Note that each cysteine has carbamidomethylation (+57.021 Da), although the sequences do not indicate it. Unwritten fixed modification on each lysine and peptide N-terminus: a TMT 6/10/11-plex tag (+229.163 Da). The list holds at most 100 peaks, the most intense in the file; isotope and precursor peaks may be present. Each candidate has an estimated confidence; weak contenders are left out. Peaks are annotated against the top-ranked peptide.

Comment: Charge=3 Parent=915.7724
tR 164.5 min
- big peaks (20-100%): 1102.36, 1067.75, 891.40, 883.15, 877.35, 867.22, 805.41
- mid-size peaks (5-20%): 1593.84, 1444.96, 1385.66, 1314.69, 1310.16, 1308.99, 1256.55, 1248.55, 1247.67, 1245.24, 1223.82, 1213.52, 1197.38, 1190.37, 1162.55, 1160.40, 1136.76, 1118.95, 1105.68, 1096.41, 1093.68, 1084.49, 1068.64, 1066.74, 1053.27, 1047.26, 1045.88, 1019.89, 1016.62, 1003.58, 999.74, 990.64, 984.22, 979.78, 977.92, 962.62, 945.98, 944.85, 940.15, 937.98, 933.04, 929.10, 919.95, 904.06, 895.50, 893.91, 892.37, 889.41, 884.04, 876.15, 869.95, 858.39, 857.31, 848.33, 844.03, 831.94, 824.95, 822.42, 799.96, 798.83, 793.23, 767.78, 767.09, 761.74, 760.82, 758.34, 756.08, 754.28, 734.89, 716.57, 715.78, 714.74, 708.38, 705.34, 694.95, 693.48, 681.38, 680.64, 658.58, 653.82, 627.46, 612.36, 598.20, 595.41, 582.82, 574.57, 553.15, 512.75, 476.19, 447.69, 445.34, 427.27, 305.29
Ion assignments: 445.34 = y4 | 612.36 = y5 +S[Phospho] | 1084.49 = y7 +DK | 1213.52 = y8 +E | 1314.69 = y9 +T | 1385.66 = y10 +A | 693.48 = y10++ | 1247.67 = b9 | 716.57 = b11++ +IA | 767.09 = b12++ +T | 1067.75 = b15++ +EDK | 427.27 = y4-H2O | 822.42 = b13-H2O++ | 1102.36 = b16-H3PO4++ | 883.15 = p-H3PO4+++ | 1248.55 = b9 isotope
Shortlist:
#1 DSLEETDIDIATEDKS[Phospho]PIDT - 0.95
PTMs: phosphorylation on S16
Monoisotopic mass: 2744.2934 Da
Error: +0.7 ppm
Intensity explained: 28%
Bonds covered: 7 of 19
From protein: Phosphodiesterase (Pde4b, B1AWC9)
Residues: 717-736
Measured neutral mass: 2744.295 Da

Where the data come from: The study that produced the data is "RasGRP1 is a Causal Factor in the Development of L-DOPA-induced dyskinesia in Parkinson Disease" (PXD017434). The sample was prepared from Mus musculus. Sample details: material: striatum; treatment: L-DOPA; extract: phosphopeptide enrichment (Fe-NTA). The protease here was trypsin. Precursors were fragmented using CID; instrument: Orbitrap Fusion. Fragment masses are of low resolution, good to about 0.5 m/z.